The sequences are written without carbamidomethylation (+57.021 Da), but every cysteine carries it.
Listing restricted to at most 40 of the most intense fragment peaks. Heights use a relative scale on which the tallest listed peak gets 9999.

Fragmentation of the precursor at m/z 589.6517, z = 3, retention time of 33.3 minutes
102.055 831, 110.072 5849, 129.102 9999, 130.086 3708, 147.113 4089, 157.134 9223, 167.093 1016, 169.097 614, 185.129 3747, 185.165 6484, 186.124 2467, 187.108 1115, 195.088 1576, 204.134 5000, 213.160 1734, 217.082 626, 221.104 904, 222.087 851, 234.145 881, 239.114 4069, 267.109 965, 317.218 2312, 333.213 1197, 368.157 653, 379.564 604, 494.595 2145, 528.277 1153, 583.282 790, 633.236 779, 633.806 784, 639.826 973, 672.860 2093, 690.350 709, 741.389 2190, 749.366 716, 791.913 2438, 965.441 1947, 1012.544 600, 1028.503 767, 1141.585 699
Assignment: ALTHENERLKEELGK, probability 0.90
Mods: none
Theoretical neutral mass: 1765.9323 Da
Error: +0.6 ppm
Peak identities:
ion	m/z
y1	147.113
y2	204.134
y3	317.218
y11++	672.860
y12++	741.389
y12+++	494.595
y13++	791.913
y13+++	528.277
b2	185.129
y1-H2O	129.102
y1-NH3	130.086
y2-H2O	186.124
y2-NH3	187.108
a2	157.134
int TH-H2O	221.104
int TH	239.114
int HE	267.109
int THE	368.157
imm E	102.055
imm H	110.072

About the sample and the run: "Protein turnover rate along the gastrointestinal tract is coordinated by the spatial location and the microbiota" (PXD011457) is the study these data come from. Biological source: Mus musculus. The sample: fraction: SAX fraction pH 11. The protease used was trypsin. Fragmentation technique: HCD.